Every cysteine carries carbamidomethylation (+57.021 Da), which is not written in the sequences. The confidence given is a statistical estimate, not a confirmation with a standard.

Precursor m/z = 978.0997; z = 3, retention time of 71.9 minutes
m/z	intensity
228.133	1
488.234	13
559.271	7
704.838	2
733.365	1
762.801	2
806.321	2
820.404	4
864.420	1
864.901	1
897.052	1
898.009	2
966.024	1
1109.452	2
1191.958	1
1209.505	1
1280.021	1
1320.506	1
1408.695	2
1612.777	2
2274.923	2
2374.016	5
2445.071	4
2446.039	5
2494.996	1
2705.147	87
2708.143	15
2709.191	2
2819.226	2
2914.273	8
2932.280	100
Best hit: NLPLIDEHEM[Oxidation]LSGFDDDDDSVAPEDK - 0.90
Modifications: oxidation on M10
Formula: C123H186N30O51S
Monoisotopic mass: 2931.2604 Da
Bond coverage: 9 of 25
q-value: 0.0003
From protein: Virion protein (A0A6M4B745)
Position in protein: 64-89
Precursor neutral mass: 2931.277 Da
Stretches of unproven order: N1-L2, P3-L4, I5-L11, D15-S20, P23-K26
Assignments:
228.133: b2+
488.234: y4+
559.271: y5+
704.838: b12++
733.365: b13++
762.801: y14++
806.321: y15++
1320.506: y12+
1408.695: b12+
1612.777: b14+
2274.923: b20+
2374.016: b21+
2445.071: b22+
2494.996: y22+
2705.147: y24+
2932.280: precursor+

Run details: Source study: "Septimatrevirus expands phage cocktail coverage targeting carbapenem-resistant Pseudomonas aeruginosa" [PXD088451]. Digestion of the proteins employed trypsin. Data were collected on timsTOF HT.